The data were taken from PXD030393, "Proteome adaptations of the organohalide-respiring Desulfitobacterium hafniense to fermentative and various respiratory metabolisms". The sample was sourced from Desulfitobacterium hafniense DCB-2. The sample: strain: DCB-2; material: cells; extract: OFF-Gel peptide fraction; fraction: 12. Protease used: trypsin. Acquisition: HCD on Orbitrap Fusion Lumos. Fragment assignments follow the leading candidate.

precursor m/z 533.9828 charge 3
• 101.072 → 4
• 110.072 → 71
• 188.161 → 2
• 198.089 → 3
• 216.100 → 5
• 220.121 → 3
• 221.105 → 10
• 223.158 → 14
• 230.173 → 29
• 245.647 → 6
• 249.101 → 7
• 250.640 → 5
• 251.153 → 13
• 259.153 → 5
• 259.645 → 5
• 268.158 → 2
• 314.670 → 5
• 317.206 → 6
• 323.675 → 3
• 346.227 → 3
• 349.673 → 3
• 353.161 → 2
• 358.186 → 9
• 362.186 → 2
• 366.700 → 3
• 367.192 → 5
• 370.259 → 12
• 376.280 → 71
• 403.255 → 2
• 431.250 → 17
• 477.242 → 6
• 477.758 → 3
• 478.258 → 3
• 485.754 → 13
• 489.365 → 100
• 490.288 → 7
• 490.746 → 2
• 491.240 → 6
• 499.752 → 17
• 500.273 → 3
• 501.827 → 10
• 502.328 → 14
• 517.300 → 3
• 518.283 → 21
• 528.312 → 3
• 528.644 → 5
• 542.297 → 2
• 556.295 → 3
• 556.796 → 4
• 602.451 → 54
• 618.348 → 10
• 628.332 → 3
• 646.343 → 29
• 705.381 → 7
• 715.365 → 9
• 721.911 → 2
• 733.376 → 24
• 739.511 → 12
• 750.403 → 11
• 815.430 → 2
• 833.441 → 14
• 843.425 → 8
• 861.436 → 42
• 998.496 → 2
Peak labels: Q immonium (101.072) | H immonium (110.072) | internal SQ-H2O (198.089) | internal SQ (216.100) | internal HL-CO (223.158) | tag ion (230.173) | internal HL (251.153) | b1+ (317.206) | internal SQH (353.161) | y4++ (370.259) | y1+ (376.280) | a2+ (403.255) | b2+ (431.250) | y2+ (489.365) | a3+ (490.288) | b7-H2O++ (490.746) | b7-NH3++ (491.240) | b7++ (499.752) | b3-H2O+ (500.273) | b3+ (518.283) | precursor-NH3+++ (528.312) | precursor-NH3+++ 13C (528.644) | b8++ (556.295) | b8++ 13C (556.796) | y3+ (602.451) | a4+ (618.348) | b4-H2O+ (628.332) | b4+ (646.343) | a5+ (705.381) | b5-H2O+ (715.365) | b5+ (733.376) | y4+ (739.511) | a6+ (833.441) | b6-H2O+ (843.425) | b6+ (861.436) | b7+ (998.496)
Best match: [+229.1629]-SNSQSQHLIK[+229.1629]
Estimated probability: 99%
Modifications: a TMT 6/10/11-plex tag on the N-terminus and a TMT 6/10/11-plex tag on K10
Formula: C63[13C]8H120N18[15N]2O21
Monoisotopic mass: 1598.9146 Da
Precursor mass error: +7.5 ppm
Bond coverage: 9 of 9
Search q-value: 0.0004
Taxon: Desulfitobacterium hafniense
Residues the ladder does not order: none